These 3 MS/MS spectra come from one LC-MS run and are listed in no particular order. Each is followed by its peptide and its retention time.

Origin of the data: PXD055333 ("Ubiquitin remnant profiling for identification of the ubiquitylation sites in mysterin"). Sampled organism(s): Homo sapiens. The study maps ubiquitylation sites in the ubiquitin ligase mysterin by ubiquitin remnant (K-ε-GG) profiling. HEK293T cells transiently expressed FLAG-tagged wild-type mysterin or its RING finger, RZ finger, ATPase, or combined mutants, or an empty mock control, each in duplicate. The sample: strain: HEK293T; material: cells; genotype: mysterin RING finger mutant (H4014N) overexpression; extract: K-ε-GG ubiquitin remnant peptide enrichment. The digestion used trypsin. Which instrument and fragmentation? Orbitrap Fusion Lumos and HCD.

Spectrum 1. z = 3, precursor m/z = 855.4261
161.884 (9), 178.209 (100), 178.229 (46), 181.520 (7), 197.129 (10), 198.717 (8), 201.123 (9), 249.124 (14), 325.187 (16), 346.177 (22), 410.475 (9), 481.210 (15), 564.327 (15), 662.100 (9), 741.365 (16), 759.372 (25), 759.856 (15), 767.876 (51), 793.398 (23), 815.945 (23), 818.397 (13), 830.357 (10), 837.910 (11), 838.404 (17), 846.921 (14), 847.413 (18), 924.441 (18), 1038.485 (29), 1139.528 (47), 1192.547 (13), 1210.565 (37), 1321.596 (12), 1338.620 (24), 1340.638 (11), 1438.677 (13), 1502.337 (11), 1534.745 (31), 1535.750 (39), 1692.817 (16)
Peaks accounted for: int(PV) (197.129); b2+ (201.123); int(FT) (249.124); int(PVQ) (325.187); b3-H2O+ (346.177); y3+ (564.327); b6-H2O+ (741.365); b6+ (759.372); y12++ (767.876); y5+ (793.398); y13++ (818.397); y14-H2O++ (837.910); y14-NH3++ (838.404); y14++ (846.921); y6+ (924.441); y7+ (1038.485); y8+ (1139.528); y9-H2O+ (1192.547); y9+ (1210.565); y10-NH3+ (1321.596); y10+ (1338.620); y12+ (1534.745); y12+ isotope (1535.750); y14+ (1692.817)
Peptide call: ISYFTFIGTPVQATNMNDFK(gg)R
ID confidence: near certain
RT: 86.1 min

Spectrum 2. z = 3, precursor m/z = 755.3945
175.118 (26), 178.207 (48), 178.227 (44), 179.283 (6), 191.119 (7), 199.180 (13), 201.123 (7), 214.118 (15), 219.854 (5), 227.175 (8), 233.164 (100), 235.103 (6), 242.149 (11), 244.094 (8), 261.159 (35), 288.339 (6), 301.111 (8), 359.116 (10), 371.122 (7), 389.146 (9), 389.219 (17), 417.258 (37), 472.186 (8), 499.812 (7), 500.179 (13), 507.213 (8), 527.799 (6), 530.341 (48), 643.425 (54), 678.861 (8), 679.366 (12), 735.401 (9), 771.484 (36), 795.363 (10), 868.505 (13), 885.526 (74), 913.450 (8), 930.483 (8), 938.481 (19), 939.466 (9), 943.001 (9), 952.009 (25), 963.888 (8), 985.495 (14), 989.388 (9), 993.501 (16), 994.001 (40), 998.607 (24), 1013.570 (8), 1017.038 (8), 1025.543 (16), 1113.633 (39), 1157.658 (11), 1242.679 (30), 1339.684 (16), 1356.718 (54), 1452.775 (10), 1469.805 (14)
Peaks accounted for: y1+ (175.118); int(LI-CO) (199.180); int(LI) (227.175); a2+ (233.164); int(LQ) (242.149); int(NE) (244.094); b2+ (261.159); int(NED) (359.116); b3+ (389.219); y2+ (417.258); y7++ (499.812); y3+ (530.341); y4+ (643.425); y10++ (678.861); y10++ isotope (679.366); y11++ (735.401); y5+ (771.484); b7+ (795.363); y6-NH3+ (868.505); y6+ (885.526); y15++ (938.481); y16-H2O++ (993.501); y16-NH3++ (994.001); y7+ (998.607); y8+ (1113.633); y9+ (1242.679); y10-NH3+ (1339.684); y10+ (1356.718); y11-NH3+ (1452.775); y11+ (1469.805)
Peptide call: FLQGDSFLNEDLNQLIK(gg)R
ID confidence: near certain
RT: 88.1 min

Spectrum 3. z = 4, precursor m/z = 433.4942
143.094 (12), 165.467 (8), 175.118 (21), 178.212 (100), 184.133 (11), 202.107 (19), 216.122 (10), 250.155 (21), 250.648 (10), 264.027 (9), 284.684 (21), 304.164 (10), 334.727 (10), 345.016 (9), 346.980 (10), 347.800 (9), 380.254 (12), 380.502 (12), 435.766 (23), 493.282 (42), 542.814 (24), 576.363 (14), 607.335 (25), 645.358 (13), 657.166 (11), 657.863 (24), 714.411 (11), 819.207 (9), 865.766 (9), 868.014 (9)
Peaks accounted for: y1+ (175.118); b3+ (304.164); y6++ (435.766); y7++ (493.282); y8++ (542.814); y9++ (607.335); y10++ (657.863); y11++ (714.411)
Peptide call: FGVITEVDIK(gg)RPSR
ID confidence: near certain
RT: 59.0 min